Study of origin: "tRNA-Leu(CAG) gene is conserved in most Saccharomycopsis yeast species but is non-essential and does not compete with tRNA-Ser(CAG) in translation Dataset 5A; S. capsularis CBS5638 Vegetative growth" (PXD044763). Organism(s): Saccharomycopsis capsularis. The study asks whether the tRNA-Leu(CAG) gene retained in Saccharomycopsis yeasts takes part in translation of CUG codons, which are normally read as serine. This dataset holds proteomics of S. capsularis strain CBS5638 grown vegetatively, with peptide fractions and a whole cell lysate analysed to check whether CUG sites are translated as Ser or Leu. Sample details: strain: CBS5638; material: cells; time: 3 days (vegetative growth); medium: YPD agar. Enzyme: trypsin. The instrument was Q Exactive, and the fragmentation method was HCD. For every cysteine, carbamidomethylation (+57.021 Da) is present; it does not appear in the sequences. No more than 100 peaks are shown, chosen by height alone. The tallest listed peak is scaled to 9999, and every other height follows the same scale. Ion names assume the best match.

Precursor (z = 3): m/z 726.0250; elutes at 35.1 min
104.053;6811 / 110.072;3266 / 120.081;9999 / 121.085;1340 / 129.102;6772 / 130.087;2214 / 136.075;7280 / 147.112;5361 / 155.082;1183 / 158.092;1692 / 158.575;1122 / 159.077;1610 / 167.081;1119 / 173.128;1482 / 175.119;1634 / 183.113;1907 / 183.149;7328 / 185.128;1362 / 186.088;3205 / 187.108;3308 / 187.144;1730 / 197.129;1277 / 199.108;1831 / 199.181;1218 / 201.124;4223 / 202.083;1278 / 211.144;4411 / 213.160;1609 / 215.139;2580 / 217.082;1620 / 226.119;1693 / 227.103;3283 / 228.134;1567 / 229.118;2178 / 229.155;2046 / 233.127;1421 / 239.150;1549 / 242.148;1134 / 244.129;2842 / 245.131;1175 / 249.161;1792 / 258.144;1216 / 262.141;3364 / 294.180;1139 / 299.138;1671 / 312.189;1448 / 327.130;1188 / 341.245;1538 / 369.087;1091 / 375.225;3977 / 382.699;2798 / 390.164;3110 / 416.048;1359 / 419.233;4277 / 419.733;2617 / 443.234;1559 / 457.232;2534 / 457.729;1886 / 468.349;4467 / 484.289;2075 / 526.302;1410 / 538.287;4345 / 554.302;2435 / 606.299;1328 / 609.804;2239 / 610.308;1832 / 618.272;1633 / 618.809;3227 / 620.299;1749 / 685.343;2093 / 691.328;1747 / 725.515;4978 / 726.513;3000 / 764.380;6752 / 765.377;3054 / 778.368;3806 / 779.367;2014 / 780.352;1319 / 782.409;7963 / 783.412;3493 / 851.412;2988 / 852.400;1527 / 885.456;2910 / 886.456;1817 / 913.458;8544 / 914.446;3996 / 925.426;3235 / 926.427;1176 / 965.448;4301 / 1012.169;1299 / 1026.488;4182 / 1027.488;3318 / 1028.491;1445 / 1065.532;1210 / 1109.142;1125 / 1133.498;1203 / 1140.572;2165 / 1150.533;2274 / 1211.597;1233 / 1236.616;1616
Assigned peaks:
Imm-M: 104.05
y1-H2O: 129.10
y1-NH3: 130.09
Imm-Y: 136.08
y1: 147.11
a2: 201.12
b2: 229.12
y2-H2O: 244.13
y2-H2O iso1: 245.13
y2: 262.14
y3: 375.23
y6++: 382.70
internal-PEY: 390.16
b8++: 457.23
b8++ iso1: 457.73
b4: 484.29
y4: 538.29
internal-PEYLD: 618.27
y6: 764.38
y6 iso1: 765.38
b7: 782.41
b7 iso1: 783.41
y7: 851.41
a8: 885.46
a8 iso1: 886.46
b8: 913.46
y8: 965.45
y10-NH3: 1133.50
b10: 1140.57
y10: 1150.53
b11: 1211.60
Peptide matches:
  LDVRPSNMLNANSPEYLDK (0.99)
PTMs: none
Calculated mass: 2175.0630 Da
Precursor mass error: -4.5 ppm
Share of listed intensity explained: 42%
Bond coverage: 13 of 18
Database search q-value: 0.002
Stretches of unproven order: L1-D2, V3-R4, P5-N7, P14-E15